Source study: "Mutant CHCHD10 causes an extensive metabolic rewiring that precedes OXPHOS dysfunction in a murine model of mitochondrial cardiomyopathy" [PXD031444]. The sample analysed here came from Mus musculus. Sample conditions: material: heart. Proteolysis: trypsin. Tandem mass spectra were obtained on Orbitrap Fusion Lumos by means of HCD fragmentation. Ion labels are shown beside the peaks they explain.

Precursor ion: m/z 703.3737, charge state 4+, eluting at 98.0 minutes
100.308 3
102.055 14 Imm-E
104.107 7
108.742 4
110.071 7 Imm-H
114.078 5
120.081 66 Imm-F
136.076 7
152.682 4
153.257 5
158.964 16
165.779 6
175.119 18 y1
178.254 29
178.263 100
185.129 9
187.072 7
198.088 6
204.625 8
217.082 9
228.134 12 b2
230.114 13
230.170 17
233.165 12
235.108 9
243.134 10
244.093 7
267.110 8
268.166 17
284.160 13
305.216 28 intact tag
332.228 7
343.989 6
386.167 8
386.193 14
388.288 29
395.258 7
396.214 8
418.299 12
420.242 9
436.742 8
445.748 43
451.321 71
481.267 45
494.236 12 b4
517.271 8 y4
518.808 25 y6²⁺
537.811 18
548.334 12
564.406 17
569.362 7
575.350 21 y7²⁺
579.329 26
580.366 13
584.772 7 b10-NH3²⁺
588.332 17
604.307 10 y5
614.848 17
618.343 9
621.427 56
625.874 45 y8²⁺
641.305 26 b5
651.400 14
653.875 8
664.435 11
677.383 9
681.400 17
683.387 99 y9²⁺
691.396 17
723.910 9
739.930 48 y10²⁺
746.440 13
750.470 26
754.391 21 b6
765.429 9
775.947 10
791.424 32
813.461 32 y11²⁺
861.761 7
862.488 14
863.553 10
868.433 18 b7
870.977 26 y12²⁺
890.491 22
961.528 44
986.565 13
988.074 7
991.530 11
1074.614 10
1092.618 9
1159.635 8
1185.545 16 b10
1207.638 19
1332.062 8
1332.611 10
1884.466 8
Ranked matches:
  LNEHFLNTTDFLDTIK[+304.2071]SNLDR, probability 99%
PTMs: a TMTpro tag on K16
Chemical formula: C118[13C]7H197N31[15N]2O40
Calculated monoisotopic mass: 2809.4571 Da
Bond coverage: 15 of 20
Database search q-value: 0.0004
Protein: Isocitrate dehydrogenase [NADP], mitochondrial (Idh2, P54071)
Location: 427-447
Species: Mus musculus
Precursor neutral mass: 2809.466 Da
Order taken from the database: L1-N2, E3-H4, N18-D20